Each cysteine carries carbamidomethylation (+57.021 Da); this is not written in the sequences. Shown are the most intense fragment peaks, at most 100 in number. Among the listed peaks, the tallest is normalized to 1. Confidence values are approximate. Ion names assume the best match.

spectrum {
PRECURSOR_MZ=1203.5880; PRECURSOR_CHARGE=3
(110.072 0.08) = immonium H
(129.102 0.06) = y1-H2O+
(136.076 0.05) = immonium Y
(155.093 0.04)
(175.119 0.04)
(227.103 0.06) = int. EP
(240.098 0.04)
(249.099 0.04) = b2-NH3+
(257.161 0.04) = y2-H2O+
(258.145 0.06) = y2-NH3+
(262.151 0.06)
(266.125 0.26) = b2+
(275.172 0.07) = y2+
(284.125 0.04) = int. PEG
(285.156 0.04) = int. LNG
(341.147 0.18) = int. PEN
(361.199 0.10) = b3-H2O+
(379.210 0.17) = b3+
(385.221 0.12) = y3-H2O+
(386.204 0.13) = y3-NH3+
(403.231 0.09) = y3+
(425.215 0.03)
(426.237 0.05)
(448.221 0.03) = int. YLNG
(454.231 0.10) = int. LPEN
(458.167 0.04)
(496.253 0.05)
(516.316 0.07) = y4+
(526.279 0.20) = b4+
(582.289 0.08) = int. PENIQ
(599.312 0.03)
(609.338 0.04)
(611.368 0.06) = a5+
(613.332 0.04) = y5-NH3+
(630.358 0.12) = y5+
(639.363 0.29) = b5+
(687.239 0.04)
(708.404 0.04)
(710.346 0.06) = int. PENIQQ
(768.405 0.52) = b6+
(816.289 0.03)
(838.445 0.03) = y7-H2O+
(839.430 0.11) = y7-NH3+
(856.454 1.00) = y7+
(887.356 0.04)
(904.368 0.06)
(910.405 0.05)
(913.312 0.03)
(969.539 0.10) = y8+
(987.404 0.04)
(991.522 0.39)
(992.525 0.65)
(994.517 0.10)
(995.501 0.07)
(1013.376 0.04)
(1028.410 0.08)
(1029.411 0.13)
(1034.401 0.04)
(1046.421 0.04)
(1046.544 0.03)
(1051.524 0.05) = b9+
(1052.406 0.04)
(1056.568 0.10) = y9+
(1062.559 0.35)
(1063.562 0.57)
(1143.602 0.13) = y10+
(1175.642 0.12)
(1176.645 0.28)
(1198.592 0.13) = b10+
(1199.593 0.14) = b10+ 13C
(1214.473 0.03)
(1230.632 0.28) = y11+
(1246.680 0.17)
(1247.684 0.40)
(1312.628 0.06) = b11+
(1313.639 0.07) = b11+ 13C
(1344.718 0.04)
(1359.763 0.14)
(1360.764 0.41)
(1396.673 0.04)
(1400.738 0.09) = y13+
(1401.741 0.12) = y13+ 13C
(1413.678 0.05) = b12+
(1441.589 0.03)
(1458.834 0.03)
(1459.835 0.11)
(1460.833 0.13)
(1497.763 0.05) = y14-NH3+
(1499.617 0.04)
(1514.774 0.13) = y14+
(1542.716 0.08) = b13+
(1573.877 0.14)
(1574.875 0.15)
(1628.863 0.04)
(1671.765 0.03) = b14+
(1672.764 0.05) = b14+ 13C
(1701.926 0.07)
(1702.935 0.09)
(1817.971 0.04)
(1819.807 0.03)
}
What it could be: {"HQIFIEPEGFNTEEM(ox)YLNGLSSSLPENIQQK": "90%"}
Molecular formula: C159H242N40O54S
Precursor error: +7.8 ppm
Intensity explained: 51%
Bonds covered: 22 of 30
Residues whose order the peaks leave open: H1-Q2, P7-G9, M15-L17, G19-L20, P25-E26, Q30-K31

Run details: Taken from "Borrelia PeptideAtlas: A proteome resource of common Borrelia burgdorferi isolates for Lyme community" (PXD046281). Sample organism: Borreliella burgdorferi. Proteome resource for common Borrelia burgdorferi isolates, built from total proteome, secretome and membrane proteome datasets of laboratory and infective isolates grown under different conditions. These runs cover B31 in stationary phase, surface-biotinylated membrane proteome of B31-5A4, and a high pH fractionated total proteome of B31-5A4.